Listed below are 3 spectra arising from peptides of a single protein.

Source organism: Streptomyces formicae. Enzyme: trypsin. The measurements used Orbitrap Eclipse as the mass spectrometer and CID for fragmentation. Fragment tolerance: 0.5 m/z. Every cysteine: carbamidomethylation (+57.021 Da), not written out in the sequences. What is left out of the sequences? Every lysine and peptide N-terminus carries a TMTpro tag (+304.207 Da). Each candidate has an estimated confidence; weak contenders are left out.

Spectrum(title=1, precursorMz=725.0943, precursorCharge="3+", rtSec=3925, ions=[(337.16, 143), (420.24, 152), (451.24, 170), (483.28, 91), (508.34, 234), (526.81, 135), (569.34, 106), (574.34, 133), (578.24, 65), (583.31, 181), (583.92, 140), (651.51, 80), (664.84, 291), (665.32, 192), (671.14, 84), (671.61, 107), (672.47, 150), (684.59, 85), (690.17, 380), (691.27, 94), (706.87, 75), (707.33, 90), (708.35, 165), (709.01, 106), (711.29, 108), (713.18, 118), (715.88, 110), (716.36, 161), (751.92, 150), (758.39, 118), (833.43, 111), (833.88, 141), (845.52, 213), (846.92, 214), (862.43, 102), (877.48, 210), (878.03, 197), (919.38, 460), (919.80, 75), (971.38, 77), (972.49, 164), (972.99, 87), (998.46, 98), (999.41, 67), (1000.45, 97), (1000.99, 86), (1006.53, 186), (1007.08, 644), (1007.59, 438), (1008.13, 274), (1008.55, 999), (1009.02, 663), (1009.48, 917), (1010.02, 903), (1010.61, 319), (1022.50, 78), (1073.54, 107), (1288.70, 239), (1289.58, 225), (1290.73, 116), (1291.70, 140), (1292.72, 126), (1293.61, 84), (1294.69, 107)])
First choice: DLKSIYSSYGK
Confidence in the match: confident
Peak annotations: b1 (420.24); y1 (451.24); b3++ (483.28); y2 (508.34); b4++ (526.81); b5++ (583.31); b6++ (664.84); y3 (671.61); b7++ (708.35); b8++ (751.92); y4 (758.39); b9++ (833.88); y5 (845.52); b10++ (862.43); y10++ (877.48); y6 (1008.55)

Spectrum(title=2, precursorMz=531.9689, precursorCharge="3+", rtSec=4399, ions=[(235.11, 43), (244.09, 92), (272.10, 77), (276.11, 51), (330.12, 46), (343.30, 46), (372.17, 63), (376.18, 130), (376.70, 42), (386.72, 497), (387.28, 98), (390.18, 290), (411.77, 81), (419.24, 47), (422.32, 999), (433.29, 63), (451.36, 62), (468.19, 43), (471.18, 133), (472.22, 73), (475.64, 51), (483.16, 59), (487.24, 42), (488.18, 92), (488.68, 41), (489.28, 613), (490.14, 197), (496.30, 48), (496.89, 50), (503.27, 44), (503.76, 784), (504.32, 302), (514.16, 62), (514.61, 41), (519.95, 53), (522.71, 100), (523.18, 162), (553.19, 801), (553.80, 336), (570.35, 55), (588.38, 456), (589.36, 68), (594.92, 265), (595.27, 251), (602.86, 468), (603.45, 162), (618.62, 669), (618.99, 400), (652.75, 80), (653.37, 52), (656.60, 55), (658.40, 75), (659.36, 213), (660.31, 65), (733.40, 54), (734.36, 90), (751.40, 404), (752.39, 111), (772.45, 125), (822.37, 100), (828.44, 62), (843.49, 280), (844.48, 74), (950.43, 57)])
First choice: DAPALAYVVNTR
Confidence in the match: confident
Peak annotations: y2 (276.11); y3-H2O (372.17); y6++ (376.18); y3 (390.18); y7++ (411.77); b6++ (422.32); y8++ (468.19); y4-H2O (471.18); y4 (489.28); y4 isotope (490.14); y9++ or b7++ (503.76); b8++ (553.19); y5 (588.38); y5 isotope (589.36); b9++ (602.86); b4 (659.36); b4 isotope (660.31); y6-H2O (733.40); y6-NH3 (734.36); y6 (751.40); y6 isotope (752.39); b5 (772.45); y7 (822.37); b6 (843.49); b6 isotope (844.48)

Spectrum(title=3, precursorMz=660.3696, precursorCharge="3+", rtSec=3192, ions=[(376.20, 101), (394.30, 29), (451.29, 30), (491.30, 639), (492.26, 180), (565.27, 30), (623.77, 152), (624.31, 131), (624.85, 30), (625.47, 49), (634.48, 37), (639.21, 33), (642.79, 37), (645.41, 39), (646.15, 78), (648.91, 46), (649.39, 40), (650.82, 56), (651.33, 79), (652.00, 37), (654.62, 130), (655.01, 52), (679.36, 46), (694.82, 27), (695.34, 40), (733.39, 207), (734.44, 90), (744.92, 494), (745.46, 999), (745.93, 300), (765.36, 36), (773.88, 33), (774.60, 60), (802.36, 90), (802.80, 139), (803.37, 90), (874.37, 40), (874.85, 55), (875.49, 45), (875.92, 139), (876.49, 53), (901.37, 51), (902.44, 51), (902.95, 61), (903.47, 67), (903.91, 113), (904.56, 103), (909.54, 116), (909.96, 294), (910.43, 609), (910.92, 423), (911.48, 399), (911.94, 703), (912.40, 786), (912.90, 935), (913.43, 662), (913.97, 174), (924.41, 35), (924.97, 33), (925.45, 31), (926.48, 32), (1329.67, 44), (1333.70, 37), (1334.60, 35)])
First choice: ADTSPGAWRPANK
Confidence in the match: confident
Peak annotations: b1 (376.20); y1 (451.29); b2 (491.30); b2 isotope (492.26); y2 (565.27); b9++ (623.77); y9++ (650.82); prec-H2O+++ (654.62); b4 (679.36); y4 (733.39); y4 isotope (734.44); y11++ (744.92); y12++ (802.80); b7 (904.56)

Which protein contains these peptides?
Secreted subtilisin-like protease (KY5_1731, A0A291Q4X0).

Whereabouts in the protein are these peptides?
DAPALAYVVNTR (49-60), ADTSPGAWRPANK (211-223), DLKSIYSSYGK (383-393).

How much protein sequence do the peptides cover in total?
The peptides cover 36 of the 513 residues, i.e. 7%.